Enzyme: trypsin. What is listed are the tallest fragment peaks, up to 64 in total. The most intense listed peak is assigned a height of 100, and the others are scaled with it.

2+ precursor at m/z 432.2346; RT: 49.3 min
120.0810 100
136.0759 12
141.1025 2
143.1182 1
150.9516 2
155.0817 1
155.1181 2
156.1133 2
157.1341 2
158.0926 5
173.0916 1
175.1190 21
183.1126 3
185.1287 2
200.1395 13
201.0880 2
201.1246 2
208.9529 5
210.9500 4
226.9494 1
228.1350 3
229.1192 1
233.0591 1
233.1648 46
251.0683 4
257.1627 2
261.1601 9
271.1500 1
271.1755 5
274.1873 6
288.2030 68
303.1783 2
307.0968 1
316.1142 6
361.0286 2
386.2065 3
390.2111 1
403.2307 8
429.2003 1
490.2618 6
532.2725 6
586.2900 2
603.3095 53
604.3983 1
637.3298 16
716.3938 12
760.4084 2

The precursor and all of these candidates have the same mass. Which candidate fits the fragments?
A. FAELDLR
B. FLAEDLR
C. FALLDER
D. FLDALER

FLAEDLR (B). Matching the b and y ions to the spectrum gives 4 for A, 7 for B, 3 for C and 4 for D.

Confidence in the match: very strong
Peak assignments: 120.08 is imm. F; 157.13 is int. LA-CO; 158.09 is y1-NH3; 173.09 is int. AE-CO; 175.12 is y1; 185.13 is int. LA; 201.09 is int. AE; 201.12 is int. DL-CO; 229.12 is int. DL; 233.16 is a2; 261.16 is b2; 271.18 is y2-NH3; 288.20 is y2; 316.11 is int. AED; 386.21 is y3-NH3; 403.23 is y3; 429.20 is int. LAED; 532.27 is y4; 603.31 is y5; 716.39 is y6